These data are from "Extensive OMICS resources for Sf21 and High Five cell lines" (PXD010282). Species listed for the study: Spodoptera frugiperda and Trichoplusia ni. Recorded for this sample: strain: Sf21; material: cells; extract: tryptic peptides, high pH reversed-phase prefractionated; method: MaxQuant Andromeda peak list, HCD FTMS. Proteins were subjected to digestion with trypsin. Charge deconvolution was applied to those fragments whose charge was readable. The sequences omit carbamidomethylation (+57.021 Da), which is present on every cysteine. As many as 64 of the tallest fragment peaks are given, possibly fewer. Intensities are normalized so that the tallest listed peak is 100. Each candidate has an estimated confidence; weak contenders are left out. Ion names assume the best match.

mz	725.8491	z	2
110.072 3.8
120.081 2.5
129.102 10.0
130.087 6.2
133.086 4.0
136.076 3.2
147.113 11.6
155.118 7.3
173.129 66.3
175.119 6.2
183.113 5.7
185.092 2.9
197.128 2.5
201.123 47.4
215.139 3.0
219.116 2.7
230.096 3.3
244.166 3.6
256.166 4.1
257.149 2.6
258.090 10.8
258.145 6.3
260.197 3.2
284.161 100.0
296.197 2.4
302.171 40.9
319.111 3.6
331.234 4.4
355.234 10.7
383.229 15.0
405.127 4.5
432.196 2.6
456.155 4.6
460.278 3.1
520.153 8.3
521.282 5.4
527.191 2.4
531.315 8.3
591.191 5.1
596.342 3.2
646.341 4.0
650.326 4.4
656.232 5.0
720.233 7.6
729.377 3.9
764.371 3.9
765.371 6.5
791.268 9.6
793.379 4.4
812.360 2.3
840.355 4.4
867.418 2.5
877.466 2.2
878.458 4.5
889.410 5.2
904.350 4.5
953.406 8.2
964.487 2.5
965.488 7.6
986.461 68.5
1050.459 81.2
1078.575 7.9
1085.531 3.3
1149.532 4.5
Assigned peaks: y1 (147.113), y2 (260.197), y3 (331.234), y4 (460.278), y5 (531.315), y6 (646.341), y7 (793.379), y8 (953.406), y9 (1050.459), y10 (1149.532), b2 (201.123), b3 (302.171), y1-H2O (129.102), y1-NH3 (130.087), y7-CH4SO (729.377), y8-CH4SO (889.410), y9-CH4SO (986.461), y10-CH4SO (1085.531), b2-H2O (183.113), b3-H2O (284.161), b4-H2O (383.229), a2 (173.129), internal-VP (197.128), internal-LT (215.139), internal-PC-CO (230.096), internal-PC (258.090), internal-PCM[Oxidation] (405.127), internal-PCM[Oxidation]D (520.153), internal-PCM[Oxidation]DA (591.191), internal-PCM[Oxidation]DAE (720.233)
Interpretation: SLTVPCM[Oxidation]DAEALK
Probability: 99%
PTMs: oxidation on M7; Molecular formula: C60H103N15O22S2; Theoretical neutral mass: 1449.6844 Da; Cleavages seen: 11 of 12; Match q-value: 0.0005; Precursor neutral mass: 1449.684 Da